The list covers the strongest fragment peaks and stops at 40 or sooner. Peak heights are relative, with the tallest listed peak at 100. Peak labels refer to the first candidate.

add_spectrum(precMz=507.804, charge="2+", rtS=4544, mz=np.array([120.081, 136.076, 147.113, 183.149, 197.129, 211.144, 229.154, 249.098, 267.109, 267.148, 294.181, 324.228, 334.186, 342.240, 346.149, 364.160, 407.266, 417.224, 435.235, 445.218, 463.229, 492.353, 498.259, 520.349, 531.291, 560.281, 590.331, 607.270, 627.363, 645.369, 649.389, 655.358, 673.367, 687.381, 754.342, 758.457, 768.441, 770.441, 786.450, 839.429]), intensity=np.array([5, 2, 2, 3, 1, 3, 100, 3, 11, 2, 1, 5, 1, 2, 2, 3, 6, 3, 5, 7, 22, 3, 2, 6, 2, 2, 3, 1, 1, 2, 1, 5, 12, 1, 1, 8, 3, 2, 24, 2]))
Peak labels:
y(2)	229.154
y(3)	342.240
b(2)	267.109
b(3)	364.160
b(4)	463.229
b(5)	560.281
b(6)	673.367
b(7)	786.450
y(2)-H2O	211.144
y(3)-H2O	324.228
b(2)-H2O	249.098
b(3)-H2O	346.149
b(4)-H2O	445.218
b(6)-H2O	655.358
b(7)-H2O	768.441
a(4)	435.235
a(6)	645.369
a(7)	758.457
PV internal	197.129
PVP internal	294.181
HPV internal	334.186
PVPL internal	407.266
PVPLL internal	520.349
Peptide: EHPVPLLPI (prob. 99%)
Formula: C49H79N11O12 | Theoretical neutral mass: 1013.5910 Da | Bonds covered: 6 of 8 | Order taken from the database: E1-H2, P8-I9

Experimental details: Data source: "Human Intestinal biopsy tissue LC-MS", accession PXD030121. The sample comes from Homo sapiens. Proteolysis was carried out with trypsin. The spectra come from Orbitrap Exploris 480, and fragmentation was by HCD.